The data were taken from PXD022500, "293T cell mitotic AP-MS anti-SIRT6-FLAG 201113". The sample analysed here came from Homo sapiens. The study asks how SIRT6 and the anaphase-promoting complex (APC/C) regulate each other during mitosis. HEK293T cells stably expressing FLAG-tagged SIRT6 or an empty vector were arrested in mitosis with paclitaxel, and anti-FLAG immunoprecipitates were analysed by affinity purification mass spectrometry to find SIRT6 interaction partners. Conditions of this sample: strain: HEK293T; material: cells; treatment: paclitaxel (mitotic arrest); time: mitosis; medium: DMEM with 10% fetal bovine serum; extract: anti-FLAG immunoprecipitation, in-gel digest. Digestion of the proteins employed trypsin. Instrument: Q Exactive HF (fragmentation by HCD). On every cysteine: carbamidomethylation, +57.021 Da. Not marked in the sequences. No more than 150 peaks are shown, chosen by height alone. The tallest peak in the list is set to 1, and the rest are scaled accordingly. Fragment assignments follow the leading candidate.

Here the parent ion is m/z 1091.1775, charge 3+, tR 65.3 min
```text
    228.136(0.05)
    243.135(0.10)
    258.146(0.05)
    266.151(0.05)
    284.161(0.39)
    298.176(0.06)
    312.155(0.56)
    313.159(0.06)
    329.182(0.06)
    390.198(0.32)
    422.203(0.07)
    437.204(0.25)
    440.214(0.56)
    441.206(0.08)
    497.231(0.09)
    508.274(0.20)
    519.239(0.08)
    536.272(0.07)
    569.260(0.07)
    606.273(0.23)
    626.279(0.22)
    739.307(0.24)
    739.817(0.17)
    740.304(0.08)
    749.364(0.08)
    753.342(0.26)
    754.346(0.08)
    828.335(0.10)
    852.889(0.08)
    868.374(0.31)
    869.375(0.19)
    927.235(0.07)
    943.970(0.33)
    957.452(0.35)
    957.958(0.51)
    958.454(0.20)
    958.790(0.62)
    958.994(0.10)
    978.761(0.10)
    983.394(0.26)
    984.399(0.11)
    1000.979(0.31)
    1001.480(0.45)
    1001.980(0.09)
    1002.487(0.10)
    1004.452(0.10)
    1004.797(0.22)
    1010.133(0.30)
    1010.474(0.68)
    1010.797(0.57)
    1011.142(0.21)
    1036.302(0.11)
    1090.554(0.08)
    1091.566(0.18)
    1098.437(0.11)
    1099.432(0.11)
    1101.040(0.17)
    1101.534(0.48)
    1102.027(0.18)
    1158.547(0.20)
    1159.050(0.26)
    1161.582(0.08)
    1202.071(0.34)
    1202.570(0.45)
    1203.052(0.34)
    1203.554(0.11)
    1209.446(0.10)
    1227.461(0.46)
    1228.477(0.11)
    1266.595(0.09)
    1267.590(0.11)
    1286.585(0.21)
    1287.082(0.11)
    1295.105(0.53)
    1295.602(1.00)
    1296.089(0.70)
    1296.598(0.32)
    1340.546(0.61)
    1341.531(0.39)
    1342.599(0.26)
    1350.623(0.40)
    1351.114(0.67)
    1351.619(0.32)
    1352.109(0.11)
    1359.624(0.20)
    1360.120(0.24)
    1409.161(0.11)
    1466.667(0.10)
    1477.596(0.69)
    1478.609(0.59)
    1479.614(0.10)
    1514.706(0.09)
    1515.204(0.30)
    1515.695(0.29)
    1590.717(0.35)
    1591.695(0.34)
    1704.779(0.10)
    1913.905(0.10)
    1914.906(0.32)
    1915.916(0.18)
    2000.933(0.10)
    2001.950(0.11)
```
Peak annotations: b2+ = 243.135, y2-H2O+ = 258.146, int(ISP) = 298.176, int(PDV) = 312.155, int(PDV) isotope = 313.159, y3+ = 390.198, b4-H2O+ = 437.204, y4+ = 519.239, b5-H2O+ = 536.272, y5+ = 606.273, y12++ = 739.307, y6+ = 753.342, y6+ isotope = 754.346, y7+ = 868.374, y7+ isotope = 869.375, y16++ = 957.452, b18-NH3++ = 957.958, b18-NH3++ isotope = 958.454, y8+ = 983.394, y8+ isotope = 984.399, y17++ = 1000.979, y17++ isotope = 1001.480, y17++ 2nd isotope = 1001.980, y17++ 3rd isotope = 1002.487, y9+ = 1098.437, y9+ isotope = 1099.432, y19++ = 1101.040, y20++ = 1158.547, y20++ isotope = 1159.050, y21++ = 1202.071, y21++ isotope = 1202.570, y10-H2O+ = 1209.446, y10+ = 1227.461, y22++ = 1266.595, y23-NH3++ = 1286.585, y23-NH3++ isotope = 1287.082, y23++ = 1295.105, y23++ isotope = 1295.602, y11+ = 1340.546, y24-H2O++ = 1350.623, y24-H2O++ isotope = 1351.114, y24-H2O++ 2nd isotope = 1351.619, y24-H2O++ 3rd isotope = 1352.109, y24++ = 1359.624, y24++ isotope = 1360.120, y25++ = 1409.161, y26++ = 1466.667, y12+ = 1477.596, y12+ isotope = 1478.609, y12+ 2nd isotope = 1479.614, y27++ = 1515.204, y27++ isotope = 1515.695, y13+ = 1590.717, y16+ = 1913.905, b18-NH3+ = 1914.906, b18-NH3+ isotope = 1915.916, y17+ = 2000.933, y17+ isotope = 2001.950
Call: ELPDVQ(+0.98)GESDSISPLLLHLEDDDFSENEK
Confidence in the match: likely
Other candidates: ELPDVQGESDSISPLLLHLEDDDFSENEK selected as M+1 (unlikely)
The extra dalton could be deamidation or an isotope peak.
From protein: MAX gene-associated protein (MGA, Q8IWI9)
Measured neutral mass: 3270.511 Da